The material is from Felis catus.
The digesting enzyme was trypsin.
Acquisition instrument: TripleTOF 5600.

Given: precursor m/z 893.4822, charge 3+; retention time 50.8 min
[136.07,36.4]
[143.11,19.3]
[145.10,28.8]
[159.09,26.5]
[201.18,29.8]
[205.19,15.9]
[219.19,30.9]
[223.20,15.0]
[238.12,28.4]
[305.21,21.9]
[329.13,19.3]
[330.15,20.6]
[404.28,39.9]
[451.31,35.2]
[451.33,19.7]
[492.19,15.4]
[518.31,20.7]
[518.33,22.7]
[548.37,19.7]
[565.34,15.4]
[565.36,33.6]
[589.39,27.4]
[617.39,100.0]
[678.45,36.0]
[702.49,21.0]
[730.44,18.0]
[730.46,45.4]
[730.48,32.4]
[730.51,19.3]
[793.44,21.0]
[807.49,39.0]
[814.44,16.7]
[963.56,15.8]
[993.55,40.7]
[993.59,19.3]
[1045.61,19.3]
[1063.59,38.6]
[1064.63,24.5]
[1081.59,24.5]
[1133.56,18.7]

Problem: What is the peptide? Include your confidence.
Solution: (+304.21)-VNVLYSTPAC(+57.02)YLWELNK(+304.21)
Reliability: 99%

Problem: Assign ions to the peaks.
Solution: {"617.39": "b3", "993.55": "y5", "404.28": "b1", "807.49": "y4", "1063.59": "b7-H2O", "136.07": "immonium Y", "678.45": "y3", "451.31": "y1", "565.36": "y2", "730.48": "b4", "589.39": "a3", "159.09": "immonium W", "518.33": "b2", "305.21": "cleaved tag", "963.56": "b6-NH3", "492.19": "internal PAC(+57.02)Y"}

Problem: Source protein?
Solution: Lysosomal alpha-mannosidase (MAN2B1, O46432), residues 351 to 367.

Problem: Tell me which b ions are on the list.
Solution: b1, b2, b3 and b4.